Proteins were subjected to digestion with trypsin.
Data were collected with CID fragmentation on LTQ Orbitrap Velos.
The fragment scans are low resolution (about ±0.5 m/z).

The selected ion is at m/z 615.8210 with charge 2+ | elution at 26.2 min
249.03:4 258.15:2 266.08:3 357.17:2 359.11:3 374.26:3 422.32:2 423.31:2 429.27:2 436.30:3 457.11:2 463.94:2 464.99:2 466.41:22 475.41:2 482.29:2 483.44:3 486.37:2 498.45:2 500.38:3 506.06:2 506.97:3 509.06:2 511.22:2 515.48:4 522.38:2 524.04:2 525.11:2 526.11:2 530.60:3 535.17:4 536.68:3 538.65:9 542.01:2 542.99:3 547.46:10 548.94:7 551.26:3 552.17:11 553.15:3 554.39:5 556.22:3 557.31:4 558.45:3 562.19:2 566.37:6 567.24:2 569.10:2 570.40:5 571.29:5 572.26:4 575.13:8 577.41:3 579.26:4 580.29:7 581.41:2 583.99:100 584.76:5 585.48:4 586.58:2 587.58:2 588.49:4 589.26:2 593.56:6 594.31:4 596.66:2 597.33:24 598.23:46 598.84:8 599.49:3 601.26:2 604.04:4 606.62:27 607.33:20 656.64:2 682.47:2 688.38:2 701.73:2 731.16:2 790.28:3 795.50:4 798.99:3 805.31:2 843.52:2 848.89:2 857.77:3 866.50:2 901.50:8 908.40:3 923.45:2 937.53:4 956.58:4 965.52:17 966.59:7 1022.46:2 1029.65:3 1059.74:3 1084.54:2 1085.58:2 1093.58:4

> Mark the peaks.
249.03 -> b2-NH3, 266.08 -> b2, 436.30 -> b4, 535.17 -> y4, 547.46 -> y9++, 606.62 -> parent-H2O++, 795.50 -> y6, 908.40 -> y7, 965.52 -> y8, 966.59 -> y8 isotope, 1084.54 -> b9, 1093.58 -> y9

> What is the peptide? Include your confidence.
HQGLLM[+15.9949]M[+15.9949]IQK, probability 99%

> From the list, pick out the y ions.
y4, y6, y7, y8 and y9.

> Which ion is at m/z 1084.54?
The ion observed at m/z 1084.54 is b9. It represents the first 9 residues (HQGLLMMIQ), charge 1+.

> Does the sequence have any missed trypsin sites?
Zero missed sites.

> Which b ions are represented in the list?
b2, b4 and b9.